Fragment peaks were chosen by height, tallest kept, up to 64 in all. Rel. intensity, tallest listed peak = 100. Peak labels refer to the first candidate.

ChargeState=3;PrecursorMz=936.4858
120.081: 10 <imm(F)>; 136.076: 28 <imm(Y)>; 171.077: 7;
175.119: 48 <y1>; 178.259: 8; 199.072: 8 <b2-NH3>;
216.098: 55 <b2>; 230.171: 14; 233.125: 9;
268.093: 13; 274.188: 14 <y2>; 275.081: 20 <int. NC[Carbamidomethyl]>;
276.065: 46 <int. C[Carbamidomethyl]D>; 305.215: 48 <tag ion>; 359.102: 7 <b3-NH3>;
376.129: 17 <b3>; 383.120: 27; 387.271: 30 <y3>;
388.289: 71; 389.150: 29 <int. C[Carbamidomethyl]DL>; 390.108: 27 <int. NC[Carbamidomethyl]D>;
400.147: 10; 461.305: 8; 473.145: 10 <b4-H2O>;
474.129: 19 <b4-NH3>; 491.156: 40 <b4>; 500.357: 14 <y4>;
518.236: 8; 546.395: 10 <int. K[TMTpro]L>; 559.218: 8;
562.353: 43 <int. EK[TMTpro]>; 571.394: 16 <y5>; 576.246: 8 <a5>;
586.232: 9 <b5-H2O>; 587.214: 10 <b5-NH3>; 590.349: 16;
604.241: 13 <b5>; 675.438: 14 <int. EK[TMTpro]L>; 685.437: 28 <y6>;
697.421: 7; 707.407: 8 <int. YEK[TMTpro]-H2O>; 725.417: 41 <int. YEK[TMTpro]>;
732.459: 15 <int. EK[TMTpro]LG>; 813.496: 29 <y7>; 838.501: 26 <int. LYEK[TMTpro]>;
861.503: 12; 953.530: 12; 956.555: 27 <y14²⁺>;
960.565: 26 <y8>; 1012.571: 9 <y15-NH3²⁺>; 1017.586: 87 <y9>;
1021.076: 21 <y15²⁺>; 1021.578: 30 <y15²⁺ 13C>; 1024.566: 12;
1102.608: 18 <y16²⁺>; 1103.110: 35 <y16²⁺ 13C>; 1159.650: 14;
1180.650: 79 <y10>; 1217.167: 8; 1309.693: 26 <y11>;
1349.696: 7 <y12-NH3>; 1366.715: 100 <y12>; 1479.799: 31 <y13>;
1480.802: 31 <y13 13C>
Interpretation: TNC[Carbamidomethyl]DLYEK[TMTpro]LGEYGFQNAILVR
How sure: 99%
Other candidates: none in contention
PTMs: carbamidomethylation on C3 and a TMTpro tag on K8
Elemental formula: C119[13C]7H196N30[15N]2O38S
Mass error: +2.5 ppm
Cleavages seen: 19 of 20
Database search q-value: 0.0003
Protein: Albumin (Alb, P07724)
Position in protein: 414-434
Taxon: Mus musculus

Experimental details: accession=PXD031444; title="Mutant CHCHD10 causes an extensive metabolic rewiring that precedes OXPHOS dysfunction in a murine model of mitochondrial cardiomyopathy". Species: Mus musculus. Digestion: trypsin. Fragmentation was carried out by HCD, with Orbitrap Fusion Lumos as the instrument.